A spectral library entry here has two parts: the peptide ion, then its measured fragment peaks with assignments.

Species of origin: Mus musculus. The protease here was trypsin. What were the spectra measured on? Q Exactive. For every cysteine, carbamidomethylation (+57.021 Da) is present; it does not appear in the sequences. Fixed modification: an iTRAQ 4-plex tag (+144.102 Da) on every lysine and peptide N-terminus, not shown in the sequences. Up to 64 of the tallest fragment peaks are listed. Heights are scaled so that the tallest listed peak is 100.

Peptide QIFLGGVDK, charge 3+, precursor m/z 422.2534
101.071|2 imm(Q)
104.053|2
110.071|5
120.081|24 imm(F)
129.102|9 int GV-CO
133.043|1
136.076|2
145.108|20 whole tag
157.097|2 int GV
167.082|1
171.113|1 int LG
175.119|2
179.632|2
228.182|4
230.198|4
233.165|2
240.134|2
243.151|2
243.653|2
245.173|4 a1
246.193|4
258.194|5
271.165|1
273.168|32 b1
282.209|1
289.213|3
291.215|100 y1
292.178|2
301.199|4
315.215|2
348.236|7
357.263|2
358.257|5 a2
362.252|14
371.278|1
384.249|2
386.252|34 b2
388.231|2 y2-H2O
390.283|2
404.240|2
405.266|2
406.242|38 y2
414.284|8
428.299|2
438.284|10
459.268|2
485.292|1
486.298|2
493.293|3
499.373|2
505.327|12 a3
527.368|3
531.318|2
533.321|29 b3
542.321|1
562.333|4 y4
585.353|9
604.325|1
619.354|10 y5
642.395|4
646.406|3 b4
698.438|6
703.428|3 b5
760.449|2 b6
Est. probability: 99%

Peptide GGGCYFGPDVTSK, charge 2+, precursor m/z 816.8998
136.075|6 imm(Y)
145.109|36 whole tag
174.135|7 a1
175.119|18
202.130|14 b1
213.087|8
216.146|9
217.133|7
226.119|15
228.182|7
244.177|10
255.145|13
291.215|100 y1
292.178|7
316.173|17 b3
325.187|10
331.172|10
378.246|34 y2
385.194|21
404.298|29
438.283|15
446.200|17
448.209|27 a4
461.284|25 y3-H2O
476.204|35 b4
479.294|25 y3
503.367|7
519.268|14
525.315|9
548.260|12
551.287|12
564.782|12
565.283|30
578.364|17 y4
593.365|10
593.867|20
611.273|29 a5
614.817|6
639.267|19 b5
642.298|12
651.382|7
659.324|10
728.478|13
729.484|14
758.341|11 a6
772.376|8
786.337|8 b6
790.443|8 y6
798.387|8
843.356|12 b7
847.465|18 y7
973.602|8
1001.506|10
1041.622|7
1042.624|13
1055.436|8 b9
1129.554|7
1157.644|9
1186.726|8
1200.634|15
1313.719|11
1359.721|9
1487.819|24
1488.844|9
Est. probability: 99%

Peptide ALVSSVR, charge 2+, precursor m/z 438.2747
101.071|9
104.053|15
110.071|22
112.087|8 imm(R-NH3)
120.081|6
129.066|7
136.076|47
145.108|55 whole tag
145.114|7
158.093|29 y1-NH3
163.118|9
175.119|94 y1
181.097|6
185.129|7
187.108|7
188.151|9 a1
216.145|15 b1
218.161|5
228.182|7
244.178|6
245.124|7
245.172|8
246.157|8
247.108|12
256.129|8
257.161|11 y2-NH3
273.168|17
286.151|12
291.215|68
292.129|6
301.201|5
303.178|31
329.231|16 b2
344.193|7 y3-NH3
374.252|53
380.156|6
402.247|69
414.209|11
428.299|13 b3
429.247|7
431.235|18
448.251|15 y4
497.321|11 b4-H2O
515.332|7 b4
519.285|9
533.287|12
547.320|21 y5
584.352|8 b5-H2O
590.310|6
594.300|20
601.347|6
602.356|17
607.337|7
632.372|18
660.405|30 y6
705.332|7
712.395|11
713.383|22
713.437|6
714.377|6
730.409|14
730.467|14
731.442|100
762.355|7
Est. probability: 99%